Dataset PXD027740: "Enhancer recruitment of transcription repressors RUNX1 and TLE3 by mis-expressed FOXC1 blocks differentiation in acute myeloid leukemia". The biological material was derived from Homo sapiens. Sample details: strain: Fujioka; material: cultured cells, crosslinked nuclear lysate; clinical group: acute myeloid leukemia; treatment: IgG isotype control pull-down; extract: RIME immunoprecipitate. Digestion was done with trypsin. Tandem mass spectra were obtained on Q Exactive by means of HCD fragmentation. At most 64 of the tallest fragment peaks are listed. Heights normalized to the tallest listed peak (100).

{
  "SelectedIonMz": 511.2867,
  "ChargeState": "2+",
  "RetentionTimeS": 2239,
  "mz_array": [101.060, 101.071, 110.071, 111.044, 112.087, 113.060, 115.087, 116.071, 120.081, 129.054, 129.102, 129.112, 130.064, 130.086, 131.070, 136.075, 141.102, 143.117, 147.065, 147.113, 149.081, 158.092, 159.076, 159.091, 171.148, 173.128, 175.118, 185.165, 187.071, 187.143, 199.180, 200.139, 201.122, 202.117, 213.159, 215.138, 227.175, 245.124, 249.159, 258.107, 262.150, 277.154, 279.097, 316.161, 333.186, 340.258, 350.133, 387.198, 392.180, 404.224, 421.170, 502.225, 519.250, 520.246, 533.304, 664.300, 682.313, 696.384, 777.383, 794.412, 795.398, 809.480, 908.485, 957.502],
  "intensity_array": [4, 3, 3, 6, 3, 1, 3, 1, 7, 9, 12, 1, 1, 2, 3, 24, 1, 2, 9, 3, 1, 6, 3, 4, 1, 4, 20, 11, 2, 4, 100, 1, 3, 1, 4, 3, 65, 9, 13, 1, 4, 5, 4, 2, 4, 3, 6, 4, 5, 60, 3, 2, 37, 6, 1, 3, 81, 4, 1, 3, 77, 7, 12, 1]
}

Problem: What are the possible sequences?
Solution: LLISFASDR
Confidence in the match: 90%
Runners-up: n/a

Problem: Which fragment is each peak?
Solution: 112.087 is immonium R-NH3; 120.081 is immonium F; 129.112 is immonium R; 158.092 is y_1-NH3; 159.076 is internal AS; 173.128 is internal IS-CO; 175.118 is y_1; 199.180 is a_2; 201.122 is internal IS; 227.175 is b_2; 340.258 is b_3; 421.170 is internal FASD; 664.300 is y_6-H2O; 682.313 is y_6; 777.383 is y_7-H2O; 795.398 is y_7; 908.485 is y_8

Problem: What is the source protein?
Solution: ATP-binding cassette sub-family C member 2 (ABCC2, Q92887), residues 345 to 353.

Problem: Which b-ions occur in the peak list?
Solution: b2 and b3.

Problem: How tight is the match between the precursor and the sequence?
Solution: The deviation from the calculated m/z of 511.2875 is -1.5 ppm.

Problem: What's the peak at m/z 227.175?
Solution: The peak at m/z 227.175 comes from b_2, that is, the first 2 residues (LL), charge 1+.